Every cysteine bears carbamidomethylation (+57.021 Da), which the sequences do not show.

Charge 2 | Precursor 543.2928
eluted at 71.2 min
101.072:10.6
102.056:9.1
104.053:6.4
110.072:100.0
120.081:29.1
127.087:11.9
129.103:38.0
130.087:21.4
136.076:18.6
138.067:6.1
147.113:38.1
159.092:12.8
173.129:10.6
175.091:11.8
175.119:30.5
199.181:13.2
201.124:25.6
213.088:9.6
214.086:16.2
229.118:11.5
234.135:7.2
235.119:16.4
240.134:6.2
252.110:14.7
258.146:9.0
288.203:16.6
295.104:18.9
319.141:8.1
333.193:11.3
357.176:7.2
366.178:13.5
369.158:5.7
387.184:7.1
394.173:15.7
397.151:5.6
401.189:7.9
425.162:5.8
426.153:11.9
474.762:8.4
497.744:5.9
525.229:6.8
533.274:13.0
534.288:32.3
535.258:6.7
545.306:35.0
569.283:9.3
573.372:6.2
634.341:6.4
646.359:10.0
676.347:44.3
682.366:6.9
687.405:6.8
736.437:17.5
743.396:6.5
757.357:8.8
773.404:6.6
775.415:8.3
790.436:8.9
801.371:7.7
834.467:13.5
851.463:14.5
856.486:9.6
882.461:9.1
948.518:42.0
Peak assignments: 147.113 -> y1, 687.405 -> y6, 834.467 -> y7, 948.518 -> y8, 474.762 -> y8^2, 252.110 -> b2, 569.283 -> b5, 682.366 -> b6, 129.103 -> y1-H2O, 130.087 -> y1-NH3, 258.146 -> y2-H2O, 387.184 -> y3-NH3, 534.288 -> precursor-H2O^2, 319.141 -> NFG internal, 101.072 -> Q immonium, 102.056 -> E immonium, 110.072 -> H immonium, 120.081 -> F immonium
Leading candidate: HNFGLIQEK
How sure: firm
Modifications: none; Chemical formula: C49H76N14O14; Mass error: +4.1 ppm; Bonds covered: 6 of 8; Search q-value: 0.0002; From protein: Very long-chain specific acyl-CoA dehydrogenase, mitochondrial (ACADVL, P49748); Protein positions: 374-382; Protein's organism: Homo sapiens; Neutral mass: 1084.571 Da; Cleavage: one end was not made by the enzyme; Order taken from the database: G4-L5, Q7-E8

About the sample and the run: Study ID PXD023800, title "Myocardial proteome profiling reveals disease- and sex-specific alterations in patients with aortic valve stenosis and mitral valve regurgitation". Organism: Homo sapiens. Sample conditions: run type: pooled QC; method: Q Exactive HF-X, label-free data-dependent acquisition, unfractionated. Proteolysis: trypsin. For these spectra the fragmentation method was HCD.